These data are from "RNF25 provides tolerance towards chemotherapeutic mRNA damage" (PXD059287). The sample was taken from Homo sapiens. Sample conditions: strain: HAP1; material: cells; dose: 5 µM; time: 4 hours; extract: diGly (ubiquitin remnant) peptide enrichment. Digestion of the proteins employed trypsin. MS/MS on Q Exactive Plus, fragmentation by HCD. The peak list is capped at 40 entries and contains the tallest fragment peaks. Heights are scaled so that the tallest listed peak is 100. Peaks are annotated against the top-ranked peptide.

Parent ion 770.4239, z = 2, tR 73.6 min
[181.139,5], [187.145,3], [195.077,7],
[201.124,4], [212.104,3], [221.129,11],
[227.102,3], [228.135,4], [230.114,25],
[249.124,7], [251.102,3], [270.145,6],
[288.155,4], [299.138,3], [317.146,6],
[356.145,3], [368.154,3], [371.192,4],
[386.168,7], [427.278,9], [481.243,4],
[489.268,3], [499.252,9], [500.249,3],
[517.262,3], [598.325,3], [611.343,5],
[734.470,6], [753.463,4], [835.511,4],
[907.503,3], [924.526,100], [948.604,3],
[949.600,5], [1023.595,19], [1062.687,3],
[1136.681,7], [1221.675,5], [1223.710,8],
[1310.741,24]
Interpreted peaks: {"181.139": "y1 +R[Label:13C(6)]", "427.278": "y3 +FV", "924.526": "y8", "1023.595": "y9 +V", "1136.681": "y10 +L", "1223.710": "y11 +S", "1310.741": "y12 +S", "230.114": "b2 +TQ", "317.146": "b3 +S", "517.262": "b5 +SL", "907.503": "y8-17", "212.104": "b2-18", "299.138": "b3-18", "386.168": "b4-18", "499.252": "b5-18", "598.325": "b6-18", "489.268": "a5", "201.124": "int. SL", "270.145": "int. SSL-18", "288.155": "int. SSL"}
Leading candidate: TQSSLVPALTDFVR[Label:13C(6)]
Match probability: 0.99
Modifications: a heavy SILAC label on R14; Precursor mass error: -4.4 ppm; Share of listed intensity explained: 73%; Bonds covered: 7 of 13; Species: Homo sapiens; Measured neutral mass: 1538.833 Da; Residues whose order the peaks leave open: T1-Q2, P7-D11, F12-V13